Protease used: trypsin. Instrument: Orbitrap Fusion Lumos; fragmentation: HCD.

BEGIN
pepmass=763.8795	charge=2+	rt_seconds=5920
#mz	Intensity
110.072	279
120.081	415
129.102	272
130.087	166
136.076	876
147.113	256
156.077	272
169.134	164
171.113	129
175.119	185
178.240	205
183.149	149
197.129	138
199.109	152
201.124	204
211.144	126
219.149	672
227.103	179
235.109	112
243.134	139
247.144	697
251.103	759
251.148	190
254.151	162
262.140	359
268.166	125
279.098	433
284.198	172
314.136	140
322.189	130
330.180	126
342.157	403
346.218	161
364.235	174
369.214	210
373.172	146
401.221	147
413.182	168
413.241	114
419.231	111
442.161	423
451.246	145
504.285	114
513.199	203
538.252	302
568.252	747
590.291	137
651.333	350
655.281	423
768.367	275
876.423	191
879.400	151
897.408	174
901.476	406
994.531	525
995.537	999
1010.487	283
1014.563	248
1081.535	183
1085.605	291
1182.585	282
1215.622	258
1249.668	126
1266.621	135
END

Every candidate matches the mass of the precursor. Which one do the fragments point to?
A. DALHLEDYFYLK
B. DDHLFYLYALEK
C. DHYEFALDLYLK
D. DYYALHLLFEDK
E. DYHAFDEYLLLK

Select D (DYYALHLLFEDK). For the b and y ions, the match counts are 1 for A, 1 for B, 1 for C, 12 for D and 2 for E.

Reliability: firm
Fragment ions: 147.113 y1 | 262.140 y2 | 538.252 y4 | 651.333 y5 | 901.476 y7 | 451.246 y7++ | 1014.563 y8 | 1085.605 y9 | 279.098 b2 | 442.161 b3 | 513.199 b4 | 876.423 b7 | 129.102 y1-H2O | 130.087 y1-NH3 | 373.172 y3-H2O | 251.103 a2 | 322.189 internal ALH | 364.235 internal LHL | 110.072 Imm-H | 120.081 Imm-F | 136.076 Imm-Y